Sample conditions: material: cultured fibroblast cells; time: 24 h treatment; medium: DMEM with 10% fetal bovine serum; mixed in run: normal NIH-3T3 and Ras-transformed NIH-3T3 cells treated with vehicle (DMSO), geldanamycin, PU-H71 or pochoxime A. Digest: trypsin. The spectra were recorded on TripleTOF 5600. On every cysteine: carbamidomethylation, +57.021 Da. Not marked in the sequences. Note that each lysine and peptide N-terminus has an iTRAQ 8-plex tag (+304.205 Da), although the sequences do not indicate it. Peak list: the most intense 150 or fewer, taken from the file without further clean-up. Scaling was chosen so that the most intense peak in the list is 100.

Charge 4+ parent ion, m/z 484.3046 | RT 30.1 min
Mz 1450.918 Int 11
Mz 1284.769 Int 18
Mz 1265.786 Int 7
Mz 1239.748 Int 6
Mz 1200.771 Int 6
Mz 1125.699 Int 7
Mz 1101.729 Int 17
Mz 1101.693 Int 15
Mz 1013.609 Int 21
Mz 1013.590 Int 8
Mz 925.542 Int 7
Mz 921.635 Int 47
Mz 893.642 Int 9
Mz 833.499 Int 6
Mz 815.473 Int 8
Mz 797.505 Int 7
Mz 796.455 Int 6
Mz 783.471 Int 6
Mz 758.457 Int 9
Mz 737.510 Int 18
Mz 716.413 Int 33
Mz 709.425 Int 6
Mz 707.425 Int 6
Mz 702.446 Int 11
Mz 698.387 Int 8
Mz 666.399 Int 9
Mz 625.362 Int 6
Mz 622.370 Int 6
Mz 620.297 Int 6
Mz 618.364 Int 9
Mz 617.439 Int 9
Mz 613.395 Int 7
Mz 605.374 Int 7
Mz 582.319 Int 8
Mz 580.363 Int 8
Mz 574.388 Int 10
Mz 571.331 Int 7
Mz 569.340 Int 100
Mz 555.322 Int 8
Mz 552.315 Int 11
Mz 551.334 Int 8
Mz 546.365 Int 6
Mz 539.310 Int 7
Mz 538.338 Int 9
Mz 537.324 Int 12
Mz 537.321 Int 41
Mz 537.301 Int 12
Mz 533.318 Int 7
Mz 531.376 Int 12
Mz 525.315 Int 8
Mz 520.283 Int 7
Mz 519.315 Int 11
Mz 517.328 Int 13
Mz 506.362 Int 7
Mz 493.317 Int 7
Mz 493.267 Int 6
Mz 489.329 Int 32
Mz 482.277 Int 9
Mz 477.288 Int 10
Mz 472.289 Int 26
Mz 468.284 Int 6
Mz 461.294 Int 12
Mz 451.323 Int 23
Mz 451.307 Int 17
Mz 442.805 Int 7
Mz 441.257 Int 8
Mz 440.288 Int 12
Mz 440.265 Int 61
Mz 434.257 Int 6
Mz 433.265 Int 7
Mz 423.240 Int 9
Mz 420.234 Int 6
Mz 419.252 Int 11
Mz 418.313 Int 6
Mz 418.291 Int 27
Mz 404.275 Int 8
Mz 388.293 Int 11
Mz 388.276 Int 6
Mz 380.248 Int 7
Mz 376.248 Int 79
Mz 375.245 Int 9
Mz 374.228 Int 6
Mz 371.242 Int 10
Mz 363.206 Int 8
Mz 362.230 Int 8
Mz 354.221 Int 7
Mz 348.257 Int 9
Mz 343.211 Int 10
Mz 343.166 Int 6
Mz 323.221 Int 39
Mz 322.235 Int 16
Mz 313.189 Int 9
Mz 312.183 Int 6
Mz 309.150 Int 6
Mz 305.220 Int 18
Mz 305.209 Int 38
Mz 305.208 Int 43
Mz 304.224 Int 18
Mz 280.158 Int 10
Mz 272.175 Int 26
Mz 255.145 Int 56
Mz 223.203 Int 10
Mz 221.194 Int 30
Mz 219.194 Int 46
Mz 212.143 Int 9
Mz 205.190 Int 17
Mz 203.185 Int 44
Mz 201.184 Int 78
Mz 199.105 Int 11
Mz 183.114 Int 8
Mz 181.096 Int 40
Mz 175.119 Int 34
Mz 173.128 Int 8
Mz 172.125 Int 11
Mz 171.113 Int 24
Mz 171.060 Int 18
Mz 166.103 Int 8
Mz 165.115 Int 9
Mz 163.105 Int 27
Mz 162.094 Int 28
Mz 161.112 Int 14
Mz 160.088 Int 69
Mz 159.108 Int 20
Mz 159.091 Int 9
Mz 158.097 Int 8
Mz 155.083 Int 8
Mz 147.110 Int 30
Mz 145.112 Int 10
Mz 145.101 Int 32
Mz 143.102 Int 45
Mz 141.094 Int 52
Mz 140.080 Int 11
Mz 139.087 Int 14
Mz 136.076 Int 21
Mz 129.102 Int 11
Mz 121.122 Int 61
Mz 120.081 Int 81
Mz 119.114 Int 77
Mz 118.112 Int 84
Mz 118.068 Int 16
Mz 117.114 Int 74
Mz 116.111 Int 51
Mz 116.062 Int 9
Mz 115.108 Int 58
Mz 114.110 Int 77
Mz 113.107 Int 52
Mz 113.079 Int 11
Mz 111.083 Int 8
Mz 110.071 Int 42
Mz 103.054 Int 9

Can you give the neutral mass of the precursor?
1933.189 Da; that is (m/z − 1.00728) times 4.

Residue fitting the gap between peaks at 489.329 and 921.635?
Between the peaks lies a gap of 432.306, matching lysine (K) with an iTRAQ 8-plex tag, for which the residue mass is 432.300.

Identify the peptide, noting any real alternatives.
ALKPTVFPTVPR, almost certain

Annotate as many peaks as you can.
y5 at 569.340; reporter ion at 118.112; b1 at 376.248; reporter ion at 114.110; reporter ion at 119.114; reporter ion at 117.114; reporter ion at 121.122; reporter ion at 115.108; y2-NH3 at 255.145; reporter ion at 113.107; reporter ion at 116.111; b3 at 921.635; y1 at 175.119; y6 at 716.413; b2 at 489.329; y4 at 472.289; y2 at 272.175; b5-H2O at 1101.729; y5-NH3 at 552.315; y3 at 371.242; a3 at 893.642; a1 at 348.257; y6-H2O at 698.387; y7 at 815.473; y5-H2O at 551.334; y9 at 1013.590; b6-H2O at 1200.771